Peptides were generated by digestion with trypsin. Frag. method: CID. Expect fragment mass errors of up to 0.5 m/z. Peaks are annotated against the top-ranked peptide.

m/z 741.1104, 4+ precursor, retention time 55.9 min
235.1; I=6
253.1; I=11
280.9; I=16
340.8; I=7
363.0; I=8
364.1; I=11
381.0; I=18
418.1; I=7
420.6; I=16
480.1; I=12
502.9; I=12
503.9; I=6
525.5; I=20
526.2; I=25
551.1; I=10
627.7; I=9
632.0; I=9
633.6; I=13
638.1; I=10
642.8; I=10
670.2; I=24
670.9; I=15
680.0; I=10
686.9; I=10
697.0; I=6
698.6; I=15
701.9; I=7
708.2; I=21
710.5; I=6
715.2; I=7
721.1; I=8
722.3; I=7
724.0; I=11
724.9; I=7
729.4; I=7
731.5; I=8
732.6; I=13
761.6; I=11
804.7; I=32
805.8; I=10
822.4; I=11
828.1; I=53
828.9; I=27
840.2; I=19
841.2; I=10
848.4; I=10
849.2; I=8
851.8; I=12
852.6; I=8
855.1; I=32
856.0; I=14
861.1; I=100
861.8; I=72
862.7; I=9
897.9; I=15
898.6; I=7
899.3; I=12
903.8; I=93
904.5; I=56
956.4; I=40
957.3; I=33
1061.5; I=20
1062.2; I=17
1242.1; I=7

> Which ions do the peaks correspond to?
y2-H2O = 235.1, y2 = 253.1, y6++ = 340.8, y3-H2O = 363.0, y3-NH3 = 364.1, y3 = 381.0, y4 = 480.1, y5 = 551.1, b17+++ = 638.1, b19+++ = 708.2, b20+++ = 761.6, b22+++ = 828.1, y7 or b15-NH3++ = 840.2, b15++ = 848.4, b23+++ = 861.1, b16++ = 899.3, b24+++ = 903.8, b17++ = 956.4, b22++ = 1242.1

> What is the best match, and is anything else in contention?
AFHPPYKPSNDLIQSTDPIC(cam)EAVQPH
Conf.: firm

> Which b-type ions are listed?
b15, b16, b17, b19, b20, b22, b23 and b24.

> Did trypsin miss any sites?
None.